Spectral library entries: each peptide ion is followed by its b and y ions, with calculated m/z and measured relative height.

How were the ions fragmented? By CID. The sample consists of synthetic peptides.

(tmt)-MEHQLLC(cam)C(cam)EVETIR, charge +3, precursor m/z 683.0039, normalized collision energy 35
#1 288.203/4 <y_2>
#2 314.160/10 <b_3 2+>
#3 361.211/4 <b_1>
#4 389.251/20 <y_3>
#5 434.731/6 <b_5 2+>
#6 453.721/4 <y_7 2+>
#7 490.253/24 <b_2>
#8 518.293/35 <y_4>
#9 533.736/20 <y_8 2+>
#10 617.362/33 <y_5>
#11 627.312/82 <b_3>
#12 651.304/16 <b_8 2+>
#13 710.850/8 <y_11 2+>
#14 715.825/29 <b_9 2+>
#15 746.404/29 <y_6>
#16 755.371/20 <b_4>
#17 765.359/20 <b_10 2+>
#18 779.379/4 <y_12 2+>
#19 829.881/20 <b_11 2+>
#20 868.455/18 <b_5>
#21 880.404/4 <b_12 2+>
#22 906.435/61 <y_7>
#23 936.946/8 <b_13 2+>
#24 981.539/18 <b_6>
#25 1066.466/100 <y_8>
#26 1141.570/4 <b_7>
#27 1179.550/53 <y_9>
#28 1292.634/16 <y_10>

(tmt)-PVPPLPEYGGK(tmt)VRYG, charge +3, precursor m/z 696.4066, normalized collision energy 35
#1 426.291/21 <b_2>
#2 483.290/1 <y_7 2+>
#3 523.344/1 <b_3>
#4 564.822/31 <y_8 2+>
#5 677.869/17 <y_10 2+>
#6 733.481/10 <b_5>
#7 734.411/7 <y_11 2+>
#8 782.938/7 <y_12 2+>
#9 797.474/2 <b_11 2+>
#10 831.464/100 <y_13 2+>
#11 847.008/1 <b_12 2+>
#12 880.998/3 <y_14 2+>
#13 908.552/1 <y_6>
#14 959.576/8 <b_7>
#15 965.573/27 <y_7>
#16 1128.636/2 <y_8>
#17 1354.732/6 <y_10>

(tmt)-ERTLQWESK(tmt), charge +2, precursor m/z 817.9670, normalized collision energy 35
#1 359.213/10 <b_1>
#2 376.276/25 <y_1>
#3 463.308/100 <y_2>
#4 515.314/14 <b_2>
#5 522.295/2 <b_6 2+>
#6 560.814/1 <y_7 2+>
#7 586.817/11 <b_7 2+>
#8 592.350/28 <y_3>
#9 616.362/10 <b_3>
#10 630.333/17 <b_8 2+>
#11 638.864/99 <y_8 2+>
#12 729.446/15 <b_4>
#13 778.430/50 <y_4>
#14 857.504/25 <b_5>
#15 906.488/15 <y_5>
#16 1019.572/21 <y_6>
#17 1043.583/20 <b_6>
#18 1120.620/40 <y_7>
#19 1172.626/98 <b_7>
#20 1259.658/24 <b_8>
#21 1276.721/10 <y_8>